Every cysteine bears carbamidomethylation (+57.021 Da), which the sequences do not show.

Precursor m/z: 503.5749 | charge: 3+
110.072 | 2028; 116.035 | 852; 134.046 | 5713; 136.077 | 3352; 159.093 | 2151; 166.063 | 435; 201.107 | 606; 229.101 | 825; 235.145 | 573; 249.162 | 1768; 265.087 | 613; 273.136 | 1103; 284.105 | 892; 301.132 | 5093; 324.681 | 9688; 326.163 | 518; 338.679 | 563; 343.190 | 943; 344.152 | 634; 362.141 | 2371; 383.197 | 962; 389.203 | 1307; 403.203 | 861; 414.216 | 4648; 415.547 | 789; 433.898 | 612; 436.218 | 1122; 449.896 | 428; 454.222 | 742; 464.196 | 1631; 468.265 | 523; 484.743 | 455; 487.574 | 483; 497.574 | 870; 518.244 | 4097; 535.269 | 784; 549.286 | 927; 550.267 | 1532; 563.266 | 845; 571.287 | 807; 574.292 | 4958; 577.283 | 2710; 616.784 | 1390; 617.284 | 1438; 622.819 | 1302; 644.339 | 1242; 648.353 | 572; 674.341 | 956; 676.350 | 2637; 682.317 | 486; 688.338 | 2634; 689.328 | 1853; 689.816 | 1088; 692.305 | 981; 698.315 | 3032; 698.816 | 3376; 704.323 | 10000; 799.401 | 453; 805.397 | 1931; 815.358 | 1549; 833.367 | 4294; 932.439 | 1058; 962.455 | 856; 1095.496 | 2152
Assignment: LYHYVEWRPMD (near certain, 99%)
Modifications: none
Monoisotopic mass: 1507.6918 Da
Mass error: +7.3 ppm
Protein: Procollagen galactosyltransferase 2 (COLGALT2, Q8IYK4)
Annotation:
110.072 | 2028 <immonium H>; 116.035 | 852 <y1-H2O>; 134.046 | 5713 <y1>; 136.077 | 3352 <immonium Y>; 159.093 | 2151 <immonium W>; 166.063 | 435 <?>; 201.107 | 606 <internal PM-CO>; 229.101 | 825 <internal PM>; 235.145 | 573 <?>; 249.162 | 1768 <a2>; 265.087 | 613 <y2>; 273.136 | 1103 <internal YH-CO>; 284.105 | 892 <?>; 301.132 | 5093 <internal YH>; 324.681 | 9688 <?>; 326.163 | 518 <?>; 338.679 | 563 <b5 2+>; 343.190 | 943 <internal WR>; 344.152 | 634 <y5-NH3 2+>; 362.141 | 2371 <y3>; 383.197 | 962 <?>; 389.203 | 1307 <?>; 403.203 | 861 <b6 2+>; 414.216 | 4648 <b3>; 415.547 | 789 <?>; 433.898 | 612 <?>; 436.218 | 1122 <?>; 449.896 | 428 <?>; 454.222 | 742 <?>; 464.196 | 1631 <internal YHY>; 468.265 | 523 <?>; 484.743 | 455 <?>; 487.574 | 483 <?>; 497.574 | 870 <precursor-H2O 3+>; 518.244 | 4097 <y4>; 535.269 | 784 <?>; 549.286 | 927 <a4>; 550.267 | 1532 <?>; 563.266 | 845 <internal YHYV>; 571.287 | 807 <internal WRPM>; 574.292 | 4958 <b8 2+>; 577.283 | 2710 <b4>; 616.784 | 1390 <y9 2+>; 617.284 | 1438 <y9 2+ M+1>; 622.819 | 1302 <b9 2+>; 644.339 | 1242 <?>; 648.353 | 572 <a5>; 674.341 | 956 <?>; 676.350 | 2637 <b5>; 682.317 | 486 <?>; 688.338 | 2634 <b10 2+>; 689.328 | 1853 <?>; 689.816 | 1088 <?>; 692.305 | 981 <?>; 698.315 | 3032 <y10 2+>; 698.816 | 3376 <y10 2+ M+1>; 704.323 | 10000 <y5>; 799.401 | 453 <?>; 805.397 | 1931 <b6>; 815.358 | 1549 <y6-H2O>; 833.367 | 4294 <y6>; 932.439 | 1058 <y7>; 962.455 | 856 <?>; 1095.496 | 2152 <y8>

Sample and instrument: Derived from Homo sapiens. Fragmentation was carried out by HCD.